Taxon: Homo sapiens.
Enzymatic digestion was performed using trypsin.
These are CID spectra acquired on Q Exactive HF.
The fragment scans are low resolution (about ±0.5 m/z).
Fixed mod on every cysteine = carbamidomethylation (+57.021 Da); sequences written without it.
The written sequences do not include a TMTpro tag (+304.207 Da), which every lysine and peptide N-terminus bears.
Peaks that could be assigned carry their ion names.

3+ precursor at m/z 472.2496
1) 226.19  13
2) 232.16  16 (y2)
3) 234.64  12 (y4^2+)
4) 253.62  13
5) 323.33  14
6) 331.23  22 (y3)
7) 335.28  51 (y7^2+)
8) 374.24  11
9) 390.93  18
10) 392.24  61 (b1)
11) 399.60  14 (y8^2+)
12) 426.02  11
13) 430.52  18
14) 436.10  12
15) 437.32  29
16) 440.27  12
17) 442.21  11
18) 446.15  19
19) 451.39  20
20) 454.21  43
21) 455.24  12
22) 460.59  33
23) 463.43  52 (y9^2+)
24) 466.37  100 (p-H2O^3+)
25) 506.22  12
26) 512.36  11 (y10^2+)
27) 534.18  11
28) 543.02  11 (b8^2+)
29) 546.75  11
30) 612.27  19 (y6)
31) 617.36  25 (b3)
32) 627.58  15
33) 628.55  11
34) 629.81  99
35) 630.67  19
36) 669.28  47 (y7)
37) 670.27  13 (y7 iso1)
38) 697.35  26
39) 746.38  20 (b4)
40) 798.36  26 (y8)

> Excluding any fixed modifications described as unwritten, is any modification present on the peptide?
Negative.

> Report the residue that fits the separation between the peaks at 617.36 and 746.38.
A residue mass of 129.04, that of glutamate (E), matches the observed gap of 129.02.

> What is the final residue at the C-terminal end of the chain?
R (arginine).

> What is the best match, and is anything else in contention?
SPQEGGSHVGR
Match probability: 99%
Not ruled out: -

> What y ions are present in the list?
y2, y3, y4, y6, y7, y8, y9 and y10.

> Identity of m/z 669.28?
The peak at m/z 669.28 comes from y7, that is, the last 7 residues (GGSHVGR), charge 1+.

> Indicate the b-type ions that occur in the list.
b1, b3, b4 and b8.

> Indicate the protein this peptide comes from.
Protein FAM110B (FAM110B, Q8TC76), residues 173 to 183.